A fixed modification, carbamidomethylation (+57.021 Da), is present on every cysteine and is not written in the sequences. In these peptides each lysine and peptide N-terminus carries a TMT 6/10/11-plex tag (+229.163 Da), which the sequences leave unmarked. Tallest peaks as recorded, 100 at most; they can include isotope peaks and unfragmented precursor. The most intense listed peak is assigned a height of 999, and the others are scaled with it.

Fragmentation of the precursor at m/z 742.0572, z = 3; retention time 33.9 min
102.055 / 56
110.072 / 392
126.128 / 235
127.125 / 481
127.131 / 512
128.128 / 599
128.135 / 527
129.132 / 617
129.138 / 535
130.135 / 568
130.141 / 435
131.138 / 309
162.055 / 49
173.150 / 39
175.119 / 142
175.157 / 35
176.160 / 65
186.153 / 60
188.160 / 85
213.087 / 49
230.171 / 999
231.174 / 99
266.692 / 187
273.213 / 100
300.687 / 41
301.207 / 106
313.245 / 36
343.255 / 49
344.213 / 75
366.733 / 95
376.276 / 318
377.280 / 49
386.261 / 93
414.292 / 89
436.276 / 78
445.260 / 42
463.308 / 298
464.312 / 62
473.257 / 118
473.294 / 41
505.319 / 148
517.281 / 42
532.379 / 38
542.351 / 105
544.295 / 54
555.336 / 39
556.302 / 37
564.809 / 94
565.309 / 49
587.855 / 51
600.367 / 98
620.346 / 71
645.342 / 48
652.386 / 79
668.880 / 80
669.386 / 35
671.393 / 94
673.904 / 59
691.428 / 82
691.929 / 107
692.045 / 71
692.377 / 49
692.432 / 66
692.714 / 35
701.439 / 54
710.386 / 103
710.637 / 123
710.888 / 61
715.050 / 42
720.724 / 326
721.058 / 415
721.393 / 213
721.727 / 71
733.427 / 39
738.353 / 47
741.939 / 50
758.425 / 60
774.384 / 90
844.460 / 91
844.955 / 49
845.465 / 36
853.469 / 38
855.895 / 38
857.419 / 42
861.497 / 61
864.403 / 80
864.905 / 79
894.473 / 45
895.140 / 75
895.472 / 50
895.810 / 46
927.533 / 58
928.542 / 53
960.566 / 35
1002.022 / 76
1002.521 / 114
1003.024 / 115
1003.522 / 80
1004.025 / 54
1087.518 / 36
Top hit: NEATEM(+15.99)ETLVEAEKR [0.99]
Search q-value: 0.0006 | Species: Mus musculus | Precursor neutral mass: 2223.150 Da
Peak labels:
102.055,imm(E)
126.128,tag reporter
127.125,tag reporter
127.131,tag reporter
128.128,tag reporter
128.135,tag reporter
129.132,tag reporter
129.138,tag reporter
130.135,tag reporter
130.141,tag reporter
131.138,tag reporter
175.119,y1
230.171,intact tag
231.174,intact tag isotope
266.692,y2 2+
344.213,b1
366.733,y4 2+
445.260,a2
473.257,b2
532.379,y2
544.295,b3
587.855,y8 2+
645.342,b4
720.724,p-CH4SO 3+
721.058,p-CH4SO 3+ isotope
721.393,p-CH4SO 3+ 2nd isotope
721.727,p-CH4SO 3+ 3rd isotope
774.384,b5
857.419,b6-CH4SO
861.497,y5
960.566,y6
1087.518,b8-CH4SO

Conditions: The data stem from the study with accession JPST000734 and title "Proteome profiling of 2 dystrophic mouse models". Sample organism: Mus musculus. Conditions of this sample: strain: C57BL/6 background; material: tibialis anterior muscle; health: mixed: healthy and Duchenne muscular dystrophy models; time: 16 weeks of age; multiplexed genotypes: wild type, mdx, mdx52 (3 mice each); fraction: IEF fraction 38. Protease: trypsin. MS instrument: Q Exactive | fragmentation: HCD.